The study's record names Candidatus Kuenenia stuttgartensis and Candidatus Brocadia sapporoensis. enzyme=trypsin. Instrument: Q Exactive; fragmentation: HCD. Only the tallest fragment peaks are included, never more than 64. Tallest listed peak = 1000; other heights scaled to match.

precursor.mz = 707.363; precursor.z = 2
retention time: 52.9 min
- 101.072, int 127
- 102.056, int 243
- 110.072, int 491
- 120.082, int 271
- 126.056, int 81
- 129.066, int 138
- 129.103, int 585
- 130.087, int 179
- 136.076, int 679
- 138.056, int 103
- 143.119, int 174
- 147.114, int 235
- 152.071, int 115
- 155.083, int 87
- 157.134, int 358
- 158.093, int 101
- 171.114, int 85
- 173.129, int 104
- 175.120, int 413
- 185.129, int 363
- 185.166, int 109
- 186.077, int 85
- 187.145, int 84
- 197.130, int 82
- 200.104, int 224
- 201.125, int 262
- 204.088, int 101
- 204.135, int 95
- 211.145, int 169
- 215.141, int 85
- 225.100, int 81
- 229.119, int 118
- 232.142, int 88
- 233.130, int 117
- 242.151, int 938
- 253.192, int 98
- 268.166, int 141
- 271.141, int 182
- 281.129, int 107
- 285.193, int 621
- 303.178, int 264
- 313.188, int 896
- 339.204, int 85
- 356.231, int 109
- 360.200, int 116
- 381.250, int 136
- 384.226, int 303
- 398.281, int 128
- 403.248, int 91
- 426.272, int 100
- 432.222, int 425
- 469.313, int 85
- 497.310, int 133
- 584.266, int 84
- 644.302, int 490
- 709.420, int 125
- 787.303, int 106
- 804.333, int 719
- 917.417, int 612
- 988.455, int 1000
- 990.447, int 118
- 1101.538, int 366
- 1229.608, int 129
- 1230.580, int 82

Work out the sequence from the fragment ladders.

The 2+ precursor ion, m/z 707.363, has neutral mass 1412.711 Da.

Starting from water plus a proton (19.018), the y series reads from the C-terminus:
y1 175.120: +156.102 = R
y2 232.142: +57.022 = G
y3 303.178: +71.036 = A
y4 432.222: +129.044 = E
y6 644.302: +212.080 = a mass that would fit D + P
y7 804.333: +160.031 = C(+57.02)
y8 917.417: +113.084 = L/I
y9 988.455: +71.038 = A
y10 1101.538: +113.083 = L/I
y? 1229.608: +128.070 = a mass that would fit Q, or A + G
The gap from the last y ion to the whole peptide (MH+) is 184.11, which corresponds to a mass that would fit A + L/I

The b series is read from the N-terminus and starts from a proton (1.007):
b2 185.129: +184.122 = a mass that would fit A + L/I
b3 242.151: +57.022 = G
b4 313.188: +71.037 = A
b5 426.272: +113.084 = L/I
b6 497.310: +71.038 = A

The steps fix <184.122>GALALC(+57.02)<212.080>EAGR, where a mass stands for residues that they leave open. Read L as L or I.

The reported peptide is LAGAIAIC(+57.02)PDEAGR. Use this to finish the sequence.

184.122 = LA (calculated 184.121)
212.080 = PD (calculated 212.080)
The whole peptide comes to 1412.708 Da, against 1412.711 measured.

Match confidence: 99%
Fragment assignments:
101.072: int(AG-CO)
102.056: immonium E
129.066: int(AG)
157.134: a2+
158.093: y1-NH3+
175.120: y1+
185.129: b2+
200.104: int(AGA)
232.142: y2+
242.151: b3+
285.193: a4+
303.178: y3+
313.188: b4+
426.272: b5+
432.222: y4+
469.313: a6+
497.310: b6+
644.302: y6+
787.303: y7-NH3+
804.333: y7+
917.417: y8+
988.455: y9+
1101.538: y10+
1229.608: y12+